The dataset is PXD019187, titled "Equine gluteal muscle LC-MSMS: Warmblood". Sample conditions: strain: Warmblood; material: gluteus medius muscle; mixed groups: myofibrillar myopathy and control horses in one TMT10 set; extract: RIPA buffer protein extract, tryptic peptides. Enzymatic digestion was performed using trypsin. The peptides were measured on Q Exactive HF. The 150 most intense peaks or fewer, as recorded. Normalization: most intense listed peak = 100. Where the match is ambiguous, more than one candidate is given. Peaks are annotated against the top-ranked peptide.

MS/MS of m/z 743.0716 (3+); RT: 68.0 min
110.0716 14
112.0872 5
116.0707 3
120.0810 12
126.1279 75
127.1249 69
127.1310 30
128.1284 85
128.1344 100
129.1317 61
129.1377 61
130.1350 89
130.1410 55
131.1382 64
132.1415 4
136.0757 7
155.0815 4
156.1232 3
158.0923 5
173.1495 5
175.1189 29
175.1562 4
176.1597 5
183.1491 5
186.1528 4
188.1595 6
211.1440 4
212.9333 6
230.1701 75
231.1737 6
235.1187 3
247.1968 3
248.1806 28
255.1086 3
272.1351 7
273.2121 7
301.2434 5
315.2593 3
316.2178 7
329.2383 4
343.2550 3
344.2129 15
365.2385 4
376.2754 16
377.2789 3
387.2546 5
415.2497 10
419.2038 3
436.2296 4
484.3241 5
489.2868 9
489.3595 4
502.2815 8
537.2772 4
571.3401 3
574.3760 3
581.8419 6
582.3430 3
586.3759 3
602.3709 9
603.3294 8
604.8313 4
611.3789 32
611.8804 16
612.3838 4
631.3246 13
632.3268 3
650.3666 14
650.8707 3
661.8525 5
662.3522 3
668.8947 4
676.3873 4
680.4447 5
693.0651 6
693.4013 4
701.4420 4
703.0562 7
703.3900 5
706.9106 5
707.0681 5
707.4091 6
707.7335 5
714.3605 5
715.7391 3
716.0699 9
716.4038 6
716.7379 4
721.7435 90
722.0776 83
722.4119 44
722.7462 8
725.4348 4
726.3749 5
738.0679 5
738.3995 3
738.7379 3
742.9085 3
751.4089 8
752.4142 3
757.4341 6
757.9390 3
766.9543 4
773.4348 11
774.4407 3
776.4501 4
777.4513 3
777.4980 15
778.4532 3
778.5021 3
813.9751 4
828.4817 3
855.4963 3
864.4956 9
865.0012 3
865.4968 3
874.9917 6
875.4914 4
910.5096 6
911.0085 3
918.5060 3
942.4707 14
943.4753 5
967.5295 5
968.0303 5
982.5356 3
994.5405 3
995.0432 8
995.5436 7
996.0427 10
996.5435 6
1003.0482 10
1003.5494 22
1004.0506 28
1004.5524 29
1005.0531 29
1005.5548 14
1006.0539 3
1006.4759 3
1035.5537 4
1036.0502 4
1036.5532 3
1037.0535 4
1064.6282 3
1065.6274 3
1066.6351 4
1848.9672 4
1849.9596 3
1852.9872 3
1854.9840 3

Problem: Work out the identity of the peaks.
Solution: 128.1344 reporter ion, 721.7435 prec-CH4SO+++, 130.1350 reporter ion, 128.1284 reporter ion, 722.0776 prec-CH4SO+++ M+1, 126.1279 reporter ion, 230.1701 cleaved tag, 127.1249 reporter ion, 131.1382 reporter ion, 129.1377 reporter ion, 129.1317 reporter ion, 130.1410 reporter ion, 722.4119 prec-CH4SO+++ M+2, 611.3789 y8++, 127.1310 reporter ion, 175.1189 y1, 611.8804 y8++ M+1, 344.2129 b1, 650.3666 y5, 942.4707 b7-CH4SO, 631.3246 b4, 120.0810 imm F, 415.2497 b2, 864.4956 y7, 602.3709 y8-H2O++, 722.7462 prec-CH4SO+++ M+3, 502.2815 b3, 603.3294 a4, 751.4089 y6, 272.1351 y2-NH3, 316.2178 a1, 231.1737 cleaved tag M+1, 714.3605 b5-CH4SO, 387.2546 a2, 158.0923 y1-NH3, 943.4753 b7-CH4SO M+1, 112.0872 imm R-NH3, 537.2772 y4, 436.2296 y3, 668.8947 y9++, 132.1415 reporter ion M+1, 725.4348 y10++, 612.3838 y8++ M+2, 752.4142 y6 M+1, 586.3759 int(IDK(+229.16)), 419.2038 y3-NH3, 865.4968 y7 M+1, 632.3268 b4 M+1, 1006.4759 b7

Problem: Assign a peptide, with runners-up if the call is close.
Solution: (+229.16)-NASEM(+15.99)IDK(+229.16)LTLTFNR
Probability correct: 0.99

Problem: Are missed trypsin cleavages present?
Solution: 1 missed, following K8.